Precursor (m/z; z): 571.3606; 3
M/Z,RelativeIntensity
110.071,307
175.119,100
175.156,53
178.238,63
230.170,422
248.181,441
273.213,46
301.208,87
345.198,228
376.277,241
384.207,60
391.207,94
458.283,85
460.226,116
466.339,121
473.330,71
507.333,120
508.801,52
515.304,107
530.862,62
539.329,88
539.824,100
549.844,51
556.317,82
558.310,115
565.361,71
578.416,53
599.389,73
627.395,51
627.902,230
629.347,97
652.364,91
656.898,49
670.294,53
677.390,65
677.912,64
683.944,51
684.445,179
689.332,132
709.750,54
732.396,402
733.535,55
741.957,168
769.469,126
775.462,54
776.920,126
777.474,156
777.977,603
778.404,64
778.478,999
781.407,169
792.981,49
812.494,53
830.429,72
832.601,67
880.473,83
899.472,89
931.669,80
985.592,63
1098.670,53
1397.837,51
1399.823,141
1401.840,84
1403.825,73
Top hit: [TMT6plex]-DIGHEVVK[TMT6plex]K[TMT6plex], probability 99%
Mods: a TMT 6/10/11-plex tag on the N-terminus, a TMT 6/10/11-plex tag on K8 and a TMT 6/10/11-plex tag on K9
Chemical formula: C69[13C]12H137N16[15N]3O20
Share of listed intensity explained: 32%
Bonds covered: 8 of 8
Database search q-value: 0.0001
Organism: Felis catus
Residues the ladder does not order: none
Ions assigned: imm(H) (110.071); whole tag (230.170); b1 (345.198); y1 (376.277); b5(2+) (391.207); b2 (458.283); y4(2+) (466.339); b3 (515.304); y5(2+) (530.862); parent-H2O(3+) (565.361); y6(2+) (599.389); y7(2+) (627.902); b4 (652.364); y8(2+) (684.445); y2 (733.535); b5 (781.407); y3 (832.601); b6 (880.473); y4 (931.669)

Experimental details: The sample material stems from Felis catus. The sample: material: kidney medulla. Digestion protease: trypsin. The peptides were measured on Orbitrap Fusion Lumos.